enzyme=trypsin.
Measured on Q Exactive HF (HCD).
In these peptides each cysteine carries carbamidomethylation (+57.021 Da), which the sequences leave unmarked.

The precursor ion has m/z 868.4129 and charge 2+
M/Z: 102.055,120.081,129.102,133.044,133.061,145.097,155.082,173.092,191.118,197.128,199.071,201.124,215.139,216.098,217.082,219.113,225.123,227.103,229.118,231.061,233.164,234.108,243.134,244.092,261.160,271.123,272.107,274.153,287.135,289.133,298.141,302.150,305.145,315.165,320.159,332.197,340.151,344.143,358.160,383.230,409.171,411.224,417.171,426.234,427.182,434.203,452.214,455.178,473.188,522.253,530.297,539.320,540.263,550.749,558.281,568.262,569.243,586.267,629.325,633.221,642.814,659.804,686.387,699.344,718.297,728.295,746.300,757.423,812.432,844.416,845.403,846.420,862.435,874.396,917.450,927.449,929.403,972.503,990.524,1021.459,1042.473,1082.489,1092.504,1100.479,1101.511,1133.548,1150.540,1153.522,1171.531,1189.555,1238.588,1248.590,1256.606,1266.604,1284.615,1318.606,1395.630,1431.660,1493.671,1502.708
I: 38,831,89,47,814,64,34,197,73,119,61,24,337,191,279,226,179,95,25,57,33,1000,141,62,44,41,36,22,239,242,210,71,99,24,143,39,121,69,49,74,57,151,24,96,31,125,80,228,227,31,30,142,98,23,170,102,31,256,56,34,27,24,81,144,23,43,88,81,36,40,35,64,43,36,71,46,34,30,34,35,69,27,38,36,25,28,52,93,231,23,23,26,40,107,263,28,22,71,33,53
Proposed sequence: ELDDICKPEAIFATN (0.99)
Elemental formula: C75H118N18O27S
Precursor mass error: -1.3 ppm
Cleavages seen: 12 of 14
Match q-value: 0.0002
Cleavage: one end was not made by the enzyme
Residues whose order the peaks leave open: E1-L2, P8-E9
Fragment annotation:
y2+: 234.108
imm. F: 120.081
y1+: 133.061
a2+: 215.139
y2-NH3+: 217.082
b11+: 1284.615
b5+: 586.267
internal-CK: 289.133
y3-H2O+: 287.135
b10+: 1171.531
b4-H2O+: 455.178
b4+: 473.188
internal-FA: 219.113
internal-PEA: 298.141
internal-AT: 173.092
y2-H2O+: 216.098
b2-H2O+: 225.123
internal-PEAI: 411.224
internal-FAT: 320.159
b2+: 243.134
y4-H2O+: 434.203
b3-H2O+: 340.151
b11-H2O+: 1266.604
b5-H2O+: 568.262
y3+: 305.145
internal-KPEA: 426.234
internal-PE: 227.103
b10-H2O+: 1153.522
b6+: 746.300
y4+: 452.214
internal-FA-CO: 191.118
b12+: 1431.660
internal-FAT-H2O: 302.150
internal-LDD: 344.143
internal-AT-CO: 145.097
internal-DD: 231.061
internal-PEAIFA: 629.325
b13+: 1502.708
y10+: 1150.540
b3+: 358.160
imm. C(cam): 133.044
internal-IF: 261.160
b6-H2O+: 728.295
y8+: 862.435
y8-H2O+: 844.416
internal-AIF: 332.197
a1+: 102.055
b9+: 1100.479
b7+: 874.396
y8-NH3+: 845.403
internal-AT-H2O: 155.082
y9+: 990.524
internal-IF-CO: 233.164
y13+: 1493.671
y9-H2O+: 972.503
b11++: 642.814
b9-H2O+: 1082.489
internal-LD: 229.118
internal-LD-CO: 201.124
b9++: 550.749